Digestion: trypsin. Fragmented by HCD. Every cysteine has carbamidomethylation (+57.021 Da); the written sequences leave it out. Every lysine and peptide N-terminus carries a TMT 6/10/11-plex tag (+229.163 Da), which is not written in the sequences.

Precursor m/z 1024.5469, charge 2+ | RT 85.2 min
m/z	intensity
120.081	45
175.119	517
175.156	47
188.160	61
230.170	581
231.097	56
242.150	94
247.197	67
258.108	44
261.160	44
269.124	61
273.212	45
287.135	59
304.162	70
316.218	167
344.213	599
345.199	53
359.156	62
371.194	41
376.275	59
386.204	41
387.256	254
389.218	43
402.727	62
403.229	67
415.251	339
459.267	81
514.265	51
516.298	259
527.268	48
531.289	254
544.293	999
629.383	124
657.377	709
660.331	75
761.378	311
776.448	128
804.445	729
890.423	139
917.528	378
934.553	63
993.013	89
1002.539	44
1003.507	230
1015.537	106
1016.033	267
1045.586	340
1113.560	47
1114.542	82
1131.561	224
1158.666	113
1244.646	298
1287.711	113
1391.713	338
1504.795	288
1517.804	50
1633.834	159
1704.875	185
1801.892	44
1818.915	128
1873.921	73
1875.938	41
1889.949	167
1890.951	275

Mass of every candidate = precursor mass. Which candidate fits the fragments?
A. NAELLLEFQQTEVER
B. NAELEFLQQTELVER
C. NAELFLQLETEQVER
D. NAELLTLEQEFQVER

C.

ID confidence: 0.99
Interpreted peaks: 120.081 [immonium F]; 175.119 [y1]; 230.170 [tag ion]; 231.097 [internal ET]; 242.150 [internal LQ]; 258.108 [internal EQ]; 261.160 [internal LF]; 287.135 [y2-NH3]; 304.162 [y2]; 316.218 [a1]; 344.213 [b1]; 359.156 [internal TEQ]; 371.194 [internal QLE]; 386.204 [y3-NH3]; 387.256 [a2]; 389.218 [internal FLQ]; 403.229 [y3]; 415.251 [b2]; 514.265 [y4-NH3]; 516.298 [a3]; 527.268 [b3-NH3]; 531.289 [y4]; 544.293 [b3]; 629.383 [a4]; 657.377 [b4]; 660.331 [y5]; 761.378 [y6]; 776.448 [a5]; 804.445 [b5]; 890.423 [y7]; 917.528 [b6]; 1003.507 [y8]; 1015.537 [precursor-H2O++]; 1016.033 [precursor-NH3++]; 1045.586 [b7]; 1113.560 [y9-H2O]; 1114.542 [y9-NH3]; 1131.561 [y9]; 1158.666 [b8]; 1244.646 [y10]; 1287.711 [b9]; 1391.713 [y11]; 1504.795 [y12]; 1517.804 [b11]; 1633.834 [y13]; 1704.875 [y14]